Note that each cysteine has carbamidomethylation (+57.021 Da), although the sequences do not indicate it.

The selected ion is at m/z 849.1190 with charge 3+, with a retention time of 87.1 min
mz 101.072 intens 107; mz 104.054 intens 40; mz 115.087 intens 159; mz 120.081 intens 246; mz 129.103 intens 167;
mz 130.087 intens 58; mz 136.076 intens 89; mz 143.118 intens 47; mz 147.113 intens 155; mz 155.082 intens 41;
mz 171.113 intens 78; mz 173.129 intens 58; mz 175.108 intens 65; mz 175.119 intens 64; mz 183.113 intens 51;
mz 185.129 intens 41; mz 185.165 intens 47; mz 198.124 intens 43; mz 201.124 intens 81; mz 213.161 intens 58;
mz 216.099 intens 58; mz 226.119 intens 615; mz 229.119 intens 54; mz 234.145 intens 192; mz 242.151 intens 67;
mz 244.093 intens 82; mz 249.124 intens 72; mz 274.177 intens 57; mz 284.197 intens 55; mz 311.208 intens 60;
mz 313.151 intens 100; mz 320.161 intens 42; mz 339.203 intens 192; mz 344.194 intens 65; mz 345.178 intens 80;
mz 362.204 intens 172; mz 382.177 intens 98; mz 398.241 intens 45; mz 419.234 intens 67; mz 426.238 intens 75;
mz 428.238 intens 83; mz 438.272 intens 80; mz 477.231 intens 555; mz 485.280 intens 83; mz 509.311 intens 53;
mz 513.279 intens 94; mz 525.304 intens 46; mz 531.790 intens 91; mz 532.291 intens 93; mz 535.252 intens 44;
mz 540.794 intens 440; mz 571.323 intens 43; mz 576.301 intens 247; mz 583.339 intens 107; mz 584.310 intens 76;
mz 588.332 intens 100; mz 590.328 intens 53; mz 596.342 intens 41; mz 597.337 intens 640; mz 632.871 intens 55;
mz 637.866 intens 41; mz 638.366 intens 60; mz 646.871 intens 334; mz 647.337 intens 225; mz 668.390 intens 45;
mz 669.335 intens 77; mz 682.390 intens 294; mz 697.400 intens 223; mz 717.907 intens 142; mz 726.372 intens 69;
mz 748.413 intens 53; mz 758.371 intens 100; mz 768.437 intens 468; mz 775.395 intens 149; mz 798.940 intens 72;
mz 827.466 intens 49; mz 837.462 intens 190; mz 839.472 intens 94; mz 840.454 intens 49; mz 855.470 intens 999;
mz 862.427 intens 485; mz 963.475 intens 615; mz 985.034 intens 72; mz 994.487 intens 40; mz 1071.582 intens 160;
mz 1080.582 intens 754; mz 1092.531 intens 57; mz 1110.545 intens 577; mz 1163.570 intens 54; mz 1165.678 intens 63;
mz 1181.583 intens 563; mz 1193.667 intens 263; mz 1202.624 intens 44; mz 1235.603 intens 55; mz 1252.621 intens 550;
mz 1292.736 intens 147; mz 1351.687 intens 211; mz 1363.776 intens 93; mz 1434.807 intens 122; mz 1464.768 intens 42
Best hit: NRLEALASPQIVAAFTSQAVDQSK as its M+1 isotope
Confidence: high, 90%
Calculated monoisotopic mass: 2543.3344 Da; Protein match: Conserved oligomeric Golgi complex subunit 7 (COG7, P83436); Precursor neutral mass: 2544.335 Da (M+1 peak); Stretches of unproven order: N1-E4, P9-Q10
Explained peaks: Q immonium = 101.072; F immonium = 120.081; y1-H2O = 129.103; y1-NH3 = 130.087; VA-CO internal = 143.118; y1 = 147.113; VA internal = 171.113; AL internal = 185.129; IV-CO internal = 185.165; PQ-CO internal = 198.124; IV internal = 213.161; SQ internal = 216.099; PQ internal = 226.119; y2 = 234.145; QI internal = 242.151; DQ internal = 244.093; FT internal = 249.124; IVA internal = 284.197; SPQ internal = 313.151; AFT internal = 320.161; PQI internal = 339.203; y3-H2O = 344.194; y3-NH3 = 345.178; y3 = 362.204; b8-H2O^2 = 419.234; SPQI internal = 426.238; b8^2 = 428.238; PQIV internal = 438.272; y4 = 477.231; PQIVA internal = 509.311; b4 = 513.279; b10-H2O^2 = 531.790; b10-H2O^2 isotope = 532.291; b10^2 = 540.794; y5 = 576.301; b5 = 584.310; b11-H2O^2 = 588.332; b11^2 = 597.337; b12-H2O^2 = 637.866; b12-H2O^2 isotope = 638.366; b12^2 = 646.871; y6 = 647.337; b13^2 = 682.390; b6 = 697.400; b14^2 = 717.907; y7-NH3 = 758.371; b7 = 768.437; y7 = 775.395; b8-H2O = 837.462; b8 = 855.470; y8 = 862.427; y9 = 963.475; b19^2 = 985.034; b10 = 1080.582; y10-H2O = 1092.531; y10 = 1110.545; y11-H2O = 1163.570; a11 = 1165.678; y11 = 1181.583; b11 = 1193.667; y12-NH3 = 1235.603; y12 = 1252.621; b12 = 1292.736; y13 = 1351.687; b13 = 1363.776; b14 = 1434.807; y14 = 1464.768

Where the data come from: Sample species: Homo sapiens. Sample conditions: material: kidney tissue; method: LC-MS/MS, Q Exactive HF. Peptides were produced with trypsin as the protease. Fragmentation = HCD.